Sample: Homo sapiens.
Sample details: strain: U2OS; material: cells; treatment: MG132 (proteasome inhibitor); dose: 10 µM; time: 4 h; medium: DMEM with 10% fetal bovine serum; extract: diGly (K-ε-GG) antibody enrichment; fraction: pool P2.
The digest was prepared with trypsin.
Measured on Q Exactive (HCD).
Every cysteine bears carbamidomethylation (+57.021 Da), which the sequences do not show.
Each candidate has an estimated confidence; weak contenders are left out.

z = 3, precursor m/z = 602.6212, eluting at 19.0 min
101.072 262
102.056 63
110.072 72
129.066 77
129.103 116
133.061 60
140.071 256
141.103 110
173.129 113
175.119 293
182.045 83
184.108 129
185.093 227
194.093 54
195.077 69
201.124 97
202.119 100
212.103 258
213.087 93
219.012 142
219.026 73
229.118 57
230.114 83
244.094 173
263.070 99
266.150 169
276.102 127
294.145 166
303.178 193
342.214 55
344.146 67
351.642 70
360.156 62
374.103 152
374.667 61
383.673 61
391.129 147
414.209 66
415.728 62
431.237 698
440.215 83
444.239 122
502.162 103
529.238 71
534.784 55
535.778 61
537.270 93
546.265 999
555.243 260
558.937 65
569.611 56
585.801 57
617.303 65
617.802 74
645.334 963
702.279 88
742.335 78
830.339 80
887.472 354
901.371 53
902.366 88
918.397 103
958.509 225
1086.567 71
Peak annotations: 175.119 [y1 +R], 303.178 [y2 +Q], 431.237 [y3 +Q], 546.265 [y4 +D], 645.334 [y5 +V], 887.472 [y6 +K[GG]], 444.239 [y6²⁺], 958.509 [y7 +A], 1086.567 [y8 +Q], 617.303 [y9²⁺ +M[Oxidation]], 230.114 [b2 +QT], 414.209 [y3-NH3], 529.238 [y4-NH3], 534.784 [y8-H2O²⁺], 212.103 [b2-H2O], 213.087 [b2-NH3], 440.215 [b4-H2O], 555.243 [b5-H2O], 702.279 [b6-H2O], 830.339 [b7-H2O], 901.371 [b8-H2O], 902.366 [b8-NH3], 101.072 [a1], 202.119 [a2], 173.129 [int. TV-CO], 201.124 [int. TV], 229.118 [int. VE], 244.094 [int. DQ], 263.070 [int. DM[Oxidation]], 276.102 [int. M[Oxidation]Q], 342.214 [int. K[GG]V], 344.146 [int. VED], 391.129 [int. DM[Oxidation]Q], 102.056 [immonium E], 617.802 [y9²⁺ isotope]
Rank 1: QTVEDM[Oxidation]QAK[GG]VDQQR (0.99)
Molecular formula: C71H120N24O29S
Intensity explained: 70%
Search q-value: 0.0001
Taxon: Homo sapiens
Order taken from the database: Q1-T2, V3-D5